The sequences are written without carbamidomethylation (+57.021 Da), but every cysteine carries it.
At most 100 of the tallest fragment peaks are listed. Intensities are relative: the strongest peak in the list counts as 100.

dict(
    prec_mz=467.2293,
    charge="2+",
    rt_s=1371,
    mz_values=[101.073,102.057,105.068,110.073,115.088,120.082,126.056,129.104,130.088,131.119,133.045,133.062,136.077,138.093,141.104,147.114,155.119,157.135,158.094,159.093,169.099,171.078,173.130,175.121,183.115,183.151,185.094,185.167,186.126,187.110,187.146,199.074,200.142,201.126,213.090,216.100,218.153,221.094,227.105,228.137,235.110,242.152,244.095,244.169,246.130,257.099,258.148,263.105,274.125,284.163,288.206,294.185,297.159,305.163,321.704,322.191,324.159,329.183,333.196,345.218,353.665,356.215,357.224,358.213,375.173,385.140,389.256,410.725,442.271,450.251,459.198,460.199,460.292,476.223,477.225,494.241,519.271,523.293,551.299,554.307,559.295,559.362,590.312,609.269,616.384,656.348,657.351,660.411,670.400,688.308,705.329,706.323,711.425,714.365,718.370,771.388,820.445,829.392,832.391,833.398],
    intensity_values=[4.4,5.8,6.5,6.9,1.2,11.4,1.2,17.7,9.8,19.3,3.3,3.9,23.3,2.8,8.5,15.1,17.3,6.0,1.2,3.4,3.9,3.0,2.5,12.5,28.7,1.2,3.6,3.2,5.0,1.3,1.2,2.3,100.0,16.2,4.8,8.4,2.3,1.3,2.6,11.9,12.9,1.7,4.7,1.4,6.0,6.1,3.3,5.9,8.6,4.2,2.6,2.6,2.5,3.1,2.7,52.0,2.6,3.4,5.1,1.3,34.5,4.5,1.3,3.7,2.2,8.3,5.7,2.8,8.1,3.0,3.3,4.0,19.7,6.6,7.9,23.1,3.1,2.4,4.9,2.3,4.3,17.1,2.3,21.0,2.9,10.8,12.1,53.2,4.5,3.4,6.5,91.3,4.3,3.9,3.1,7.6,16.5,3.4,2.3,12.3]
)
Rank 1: NLPN(+0.98)GDFR [99%]
Molecular formula: C40H60N12O14 | Explained intensity: 39% | Bond coverage: 5 of 7 | From protein: Complement C1r subcomponent (C1R, P00736) | Residues: 381-388 | Taxon: Homo sapiens | Measured neutral mass: 932.444 Da | Stretches of unproven order: N1-L2, G5-D6
Ions assigned: {"120.08": "immonium F", "158.09": "y1-NH3", "175.12": "y1", "200.14": "a2", "228.14": "b2", "305.16": "y2-NH3", "322.19": "y2", "353.67": "y6++", "385.14": "int PN(+0.98)GD", "494.24": "y4", "609.27": "y5", "688.31": "y6-H2O", "706.32": "y6"}

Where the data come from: Material from Homo sapiens was analysed. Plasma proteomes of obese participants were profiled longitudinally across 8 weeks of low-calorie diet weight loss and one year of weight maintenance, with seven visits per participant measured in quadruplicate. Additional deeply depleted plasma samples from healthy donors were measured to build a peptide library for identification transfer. Proteolytic enzyme: trypsin. Frag. method: HCD.